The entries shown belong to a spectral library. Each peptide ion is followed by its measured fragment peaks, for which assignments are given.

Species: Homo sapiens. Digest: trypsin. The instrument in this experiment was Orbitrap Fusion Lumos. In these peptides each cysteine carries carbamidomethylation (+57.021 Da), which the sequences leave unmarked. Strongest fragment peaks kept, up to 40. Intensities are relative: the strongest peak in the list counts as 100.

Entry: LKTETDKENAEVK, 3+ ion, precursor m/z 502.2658
[129.101,100] [y1-H2O]
[130.085,9] [y1-NH3]
[147.112,19] [y1]
[175.118,3]
[197.164,3]
[203.102,8] [TE-CO internal]
[225.158,3] [b2-NH3]
[228.170,3] [y2-H2O]
[231.096,11] [TE internal]
[242.185,15] [b2]
[246.180,26] [y2]
[299.060,6]
[357.214,3] [y3-H2O]
[409.224,4] [y7 2+]
[415.037,4]
[458.897,4]
[464.572,7] [y12 3+]
[496.261,6] [p-H2O 3+]
[496.597,7] [p-H2O 3+ M+1]
[517.260,8] [y9 2+]
[549.270,9]
[560.302,8] [y5]
[572.778,5] [y10-H2O 2+]
[573.757,3]
[575.273,3]
[577.779,8]
[581.782,9] [y10 2+]
[606.289,9]
[623.298,9] [y11-H2O 2+]
[630.311,3] [b11 2+]
[632.305,56] [y11 2+]
[668.381,3]
[687.849,5]
[689.346,12] [y6]
[696.352,18] [y12 2+]
[817.438,7] [y7]
[932.466,5] [y8]
[1018.427,8]
[1033.507,8] [y9]
[1117.503,3]
Chance of being right: 99%

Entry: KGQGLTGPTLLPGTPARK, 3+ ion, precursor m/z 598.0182
[147.113,4] [y1]
[155.081,4] [GP internal]
[171.112,7] [GL internal]
[175.119,6]
[244.165,13]
[256.128,3] [TGP internal]
[277.675,3] [y5-H2O 2+]
[354.711,7] [y7-H2O 2+]
[363.716,29] [y7 2+]
[411.727,6] [b9-H2O 2+]
[420.732,4] [b9 2+]
[452.248,3]
[454.274,6] [y4-NH3]
[462.761,3]
[471.304,9] [y4]
[484.288,4] [b5]
[520.233,4]
[585.338,3] [b6]
[615.302,4]
[629.372,13] [y6]
[642.355,5] [b7]
[652.307,6]
[653.301,4]
[708.414,4] [y7-H2O]
[709.402,7] [y7-NH3]
[726.425,100] [y7]
[744.346,8]
[781.354,6]
[822.447,20] [b9-H2O]
[839.508,6] [y8]
[840.459,24] [b9]
[894.438,6]
[895.434,7]
[925.533,6]
[935.530,6] [b10-H2O]
[953.541,41] [b10]
[967.454,3]
[1023.478,5]
[1024.481,5]
[1066.620,15] [b11]
Chance of being right: 99%

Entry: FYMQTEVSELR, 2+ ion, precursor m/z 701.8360
[129.102,15]
[136.075,68] [immonium Y]
[149.124,26]
[149.161,27]
[158.091,35] [y1-NH3]
[159.091,16]
[175.118,45] [y1]
[186.086,32]
[215.137,14]
[223.107,16]
[242.149,38]
[251.102,12]
[260.106,13] [MQ internal]
[283.143,100] [a2]
[285.155,27]
[288.202,21] [y2]
[311.138,42] [b2]
[355.233,33]
[504.276,29] [y4]
[598.267,19]
[603.349,21] [y5]
[647.314,31]
[697.327,15]
[732.383,24] [y6]
[833.432,75] [y7]
[860.397,27]
[875.415,12]
[932.489,16]
[943.471,13]
[944.470,21] [y8-NH3]
[961.490,73] [y8]
[989.436,36]
[990.462,18]
[1009.570,12]
[1046.549,12]
[1092.532,66] [y9]
[1100.461,12]
[1118.480,63]
[1217.543,33]
[1218.566,21]
Chance of being right: 99%

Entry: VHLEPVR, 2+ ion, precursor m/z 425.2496
[110.071,15] [immonium H]
[120.080,100]
[129.102,2]
[158.092,2] [y1-NH3]
[164.118,3]
[166.061,18]
[175.119,14] [y1]
[183.149,2]
[191.118,39]
[197.129,1]
[209.139,9] [a2]
[212.103,1]
[219.113,12]
[220.108,13]
[223.155,6]
[237.134,31] [b2]
[251.150,7]
[255.145,15]
[272.172,6]
[276.134,1]
[288.082,2]
[326.182,2]
[343.209,28]
[350.218,5] [b3]
[354.214,7] [y3-NH3]
[362.183,1] [HLE-H2O internal]
[371.240,18] [y3]
[375.716,40] [y6 2+]
[380.193,2] [HLE internal]
[458.235,21]
[479.259,1] [b4]
[482.272,3] [y4-H2O]
[500.282,18] [y4]
[519.271,2]
[520.273,3]
[573.262,6]
[613.365,65] [y5]
[630.283,58]
[701.319,34]
[750.424,4] [y6]
Chance of being right: 98%

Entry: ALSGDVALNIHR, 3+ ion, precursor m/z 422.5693
[120.081,36]
[129.102,19]
[130.086,11]
[136.075,60]
[143.118,27]
[145.061,15]
[147.112,27]
[157.133,100] [a2]
[173.128,11]
[175.119,40] [y1]
[183.149,37]
[185.128,17] [b2]
[187.108,16]
[201.123,16]
[211.144,22]
[260.088,67] [SGD internal]
[285.134,14]
[312.178,17] [y2]
[331.161,13]
[333.188,19]
[365.229,31]
[365.731,61]
[425.263,19] [y3]
[472.288,19]
[473.197,12]
[506.222,16]
[519.249,33]
[519.316,26]
[520.316,27]
[539.304,51] [y4]
[558.287,12]
[586.283,13]
[632.397,17]
[633.399,24]
[652.388,51] [y5]
[673.328,16]
[723.425,95] [y6]
[729.451,15]
[730.452,34]
[822.493,17] [y7]
Chance of being right: 99%